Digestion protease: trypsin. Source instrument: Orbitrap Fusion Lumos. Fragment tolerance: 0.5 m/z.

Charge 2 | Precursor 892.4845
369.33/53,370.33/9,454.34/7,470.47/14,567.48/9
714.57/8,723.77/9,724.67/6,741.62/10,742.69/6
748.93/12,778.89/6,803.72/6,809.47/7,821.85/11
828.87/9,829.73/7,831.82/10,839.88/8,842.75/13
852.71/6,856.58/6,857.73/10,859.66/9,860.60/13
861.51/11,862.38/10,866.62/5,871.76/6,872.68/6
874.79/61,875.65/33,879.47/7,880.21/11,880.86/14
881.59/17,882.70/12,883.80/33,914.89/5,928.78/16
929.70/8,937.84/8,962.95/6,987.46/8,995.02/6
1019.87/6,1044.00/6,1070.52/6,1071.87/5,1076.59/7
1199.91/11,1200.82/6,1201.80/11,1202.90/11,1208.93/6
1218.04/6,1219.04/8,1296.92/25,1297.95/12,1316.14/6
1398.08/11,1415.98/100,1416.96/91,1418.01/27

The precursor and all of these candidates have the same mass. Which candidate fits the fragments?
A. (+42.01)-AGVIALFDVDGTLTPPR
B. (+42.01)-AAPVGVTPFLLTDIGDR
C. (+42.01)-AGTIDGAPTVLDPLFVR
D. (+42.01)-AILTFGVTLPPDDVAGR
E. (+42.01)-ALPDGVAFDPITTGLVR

(+42.01)-AGVIALFDVDGTLTPPR, listed as A. Count the b and y ions that match: 14 for A, 1 for B, 1 for C, 1 for D and 3 for E.

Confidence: 0.99
Annotated peaks: 369.33 (y(3)), 370.33 (y(3) isotope), 454.34 (b(5)), 470.47 (y(4)), 567.48 (b(6)), 714.57 (b(7)), 741.62 (y(7)), 742.69 (y(7) isotope), 856.58 (y(8)), 883.80 (parent-H2O++), 928.78 (b(9)), 929.70 (b(9) isotope), 1070.52 (y(10)), 1201.80 (b(12)), 1296.92 (b(13)-H2O), 1297.95 (b(13)-H2O isotope), 1415.98 (b(14)), 1416.96 (b(14) isotope)